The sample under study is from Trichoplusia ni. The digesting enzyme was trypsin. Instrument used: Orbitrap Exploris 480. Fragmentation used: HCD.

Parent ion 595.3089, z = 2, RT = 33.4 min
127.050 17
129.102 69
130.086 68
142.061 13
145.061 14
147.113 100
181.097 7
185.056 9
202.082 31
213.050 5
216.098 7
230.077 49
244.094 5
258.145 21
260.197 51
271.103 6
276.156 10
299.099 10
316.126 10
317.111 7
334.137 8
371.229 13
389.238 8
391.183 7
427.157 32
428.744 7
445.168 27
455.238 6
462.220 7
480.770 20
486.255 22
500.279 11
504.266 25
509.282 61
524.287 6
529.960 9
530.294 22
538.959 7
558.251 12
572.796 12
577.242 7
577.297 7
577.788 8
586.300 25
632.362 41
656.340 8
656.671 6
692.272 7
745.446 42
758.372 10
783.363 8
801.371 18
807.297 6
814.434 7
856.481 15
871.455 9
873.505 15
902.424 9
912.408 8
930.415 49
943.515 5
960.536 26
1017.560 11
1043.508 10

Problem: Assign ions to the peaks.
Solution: 129.102 (y(1)-H2O); 130.086 (y(1)-NH3); 145.061 (a(1)); 147.113 (y(1)); 202.082 (a(2)); 216.098 (SQ internal); 230.077 (b(2)); 260.197 (y(2)); 299.099 (b(3)-H2O); 317.111 (b(3)); 371.229 (y(3)-H2O); 389.238 (y(3)); 427.157 (b(4)-H2O); 428.744 (y(7)-NH3++); 445.168 (b(4)); 480.770 (y(8)++); 486.255 (y(4)-H2O); 500.279 (y(9)-H2O++); 504.266 (y(4)); 509.282 (y(9)++); 558.251 (b(5)); 586.300 (precursor-H2O++); 632.362 (y(5)); 745.446 (y(6)); 783.363 (b(7)-H2O); 801.371 (b(7)); 856.481 (y(7)-NH3); 873.505 (y(7)); 902.424 (a(8)); 912.408 (b(8)-H2O); 930.415 (b(8)); 943.515 (y(8)-NH3); 960.536 (y(8)); 1017.560 (y(9)); 1043.508 (b(9))

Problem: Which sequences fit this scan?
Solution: (+57.02)-DGSQIKDEIK
Confidence: 85%
Runners-up: nothing close

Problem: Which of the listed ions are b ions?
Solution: b2, b3, b4, b5, b7, b8 and b9.

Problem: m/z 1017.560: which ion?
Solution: Assignment for m/z 1017.560: y(9), i.e. the last 9 residues (GSQIKDEIK), charge 1+.

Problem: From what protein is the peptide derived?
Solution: Histone deacetylase (LOC113496752, A0A7E5VU84), residues 452 to 461 (not unique: other genes encoding it, 1).

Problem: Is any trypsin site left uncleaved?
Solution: The chain stayed uncut after K6, which makes 1.